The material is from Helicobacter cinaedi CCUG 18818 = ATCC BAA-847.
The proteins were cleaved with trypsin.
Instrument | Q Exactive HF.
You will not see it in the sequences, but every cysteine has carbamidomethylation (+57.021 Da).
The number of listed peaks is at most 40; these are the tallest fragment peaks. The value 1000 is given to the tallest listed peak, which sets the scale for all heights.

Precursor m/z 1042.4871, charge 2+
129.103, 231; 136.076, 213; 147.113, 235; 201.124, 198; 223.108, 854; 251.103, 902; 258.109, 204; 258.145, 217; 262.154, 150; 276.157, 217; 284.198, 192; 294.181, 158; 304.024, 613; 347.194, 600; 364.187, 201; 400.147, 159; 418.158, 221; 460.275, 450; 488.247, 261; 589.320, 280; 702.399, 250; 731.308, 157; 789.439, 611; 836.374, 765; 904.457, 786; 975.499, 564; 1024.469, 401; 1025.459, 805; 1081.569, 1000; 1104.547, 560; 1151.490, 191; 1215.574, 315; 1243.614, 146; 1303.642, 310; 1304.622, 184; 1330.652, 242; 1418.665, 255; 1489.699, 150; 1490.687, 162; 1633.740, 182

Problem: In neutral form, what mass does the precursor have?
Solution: It comes to 2082.960 Da, via (m/z − 1.00728) × 2.

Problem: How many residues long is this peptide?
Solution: Length: 20 residues.

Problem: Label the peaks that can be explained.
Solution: 129.103 (y1-H2O), 136.076 (imm. Y), 147.113 (y1), 201.124 (internal-LS), 223.108 (a2), 251.103 (b2), 258.109 (internal-QE), 258.145 (y2-H2O), 276.157 (y2), 347.194 (y3), 364.187 (b3), 460.275 (y4), 589.320 (y5), 702.399 (y6), 789.439 (y7), 904.457 (y8), 975.499 (y9), 1104.547 (y10), 1215.574 (y11-NH3), 1303.642 (y12), 1418.665 (y13), 1489.699 (y14), 1633.740 (y16)

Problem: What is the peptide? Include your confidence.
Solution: SYLSGSADAQEAN[+0.9840]SLEIAEK
Probability correct: 99%

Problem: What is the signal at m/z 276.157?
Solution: The ion y2 accounts for m/z 276.157: the last 2 residues (EK), charge 1+.

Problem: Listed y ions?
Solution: y1, y2, y3, y4, y5, y6, y7, y8, y9, y10, y12, y13, y14 and y16.

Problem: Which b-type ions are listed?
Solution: b2 and b3.